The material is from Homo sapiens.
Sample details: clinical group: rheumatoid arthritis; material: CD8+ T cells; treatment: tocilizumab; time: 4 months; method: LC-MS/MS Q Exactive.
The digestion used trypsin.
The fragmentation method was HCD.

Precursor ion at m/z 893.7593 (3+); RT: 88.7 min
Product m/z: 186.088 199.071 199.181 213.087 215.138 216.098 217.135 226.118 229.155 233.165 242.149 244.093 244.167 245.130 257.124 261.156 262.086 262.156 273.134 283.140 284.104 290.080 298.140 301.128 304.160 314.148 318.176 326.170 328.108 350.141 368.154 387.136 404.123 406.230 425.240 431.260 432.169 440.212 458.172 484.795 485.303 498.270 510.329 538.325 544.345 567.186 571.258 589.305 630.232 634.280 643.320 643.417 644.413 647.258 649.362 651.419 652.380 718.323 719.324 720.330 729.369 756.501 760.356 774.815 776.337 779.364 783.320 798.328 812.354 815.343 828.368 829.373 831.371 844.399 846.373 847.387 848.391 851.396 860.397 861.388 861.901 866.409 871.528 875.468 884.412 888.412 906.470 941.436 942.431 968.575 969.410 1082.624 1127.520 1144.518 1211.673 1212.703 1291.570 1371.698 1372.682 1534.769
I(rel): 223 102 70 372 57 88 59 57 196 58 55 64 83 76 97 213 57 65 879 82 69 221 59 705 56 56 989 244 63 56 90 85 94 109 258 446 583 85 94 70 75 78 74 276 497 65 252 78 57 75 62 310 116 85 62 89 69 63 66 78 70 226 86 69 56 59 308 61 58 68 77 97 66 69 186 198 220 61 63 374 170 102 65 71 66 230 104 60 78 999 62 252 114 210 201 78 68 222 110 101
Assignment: NWMSQLQANAYC[Carbamidomethyl]ENPDIVLIGNK via the M+1 peak
Certainty: strong, 90%
Monoisotopic mass: 2677.2629 Da
Intensity explained: 63%
Cleavages seen: 17 of 22
Species: Homo sapiens
Neutral mass: 2678.256 Da (M+1 peak)
Order taken from the database: N1-W2, S4-Q5, A8-A10, N22-K23
Interpreted peaks:
y9: 968.58
y3: 318.18
a2: 273.13
b2: 301.13
b3: 432.17
y5: 544.35
y4: 431.26
PD internal: 213.09
y6: 643.42
PDIVL internal: 538.33
PDIV internal: 425.24
y10: 1082.62
PDI internal: 326.17
b7: 888.41
y7: 756.50
AN internal: 186.09
y12: 1371.70
C[Carbamidomethyl]E internal: 290.08
y2: 261.16
b10: 1144.52
y11: 1211.67
y13: 1534.77
ANA internal: 257.12
C[Carbamidomethyl]EN internal: 404.12
SQ internal: 216.10
b6: 760.36
NPDI internal: 440.21
b5: 647.26
b8-NH3: 942.43
y9²⁺: 484.80
b2-NH3: 284.10
YC[Carbamidomethyl]EN internal: 567.19
y8: 871.53
EN internal: 244.09
b8-H2O: 941.44
b5-NH3: 630.23
C[Carbamidomethyl]E-CO internal: 262.09
QAN internal: 314.15
QL internal: 242.15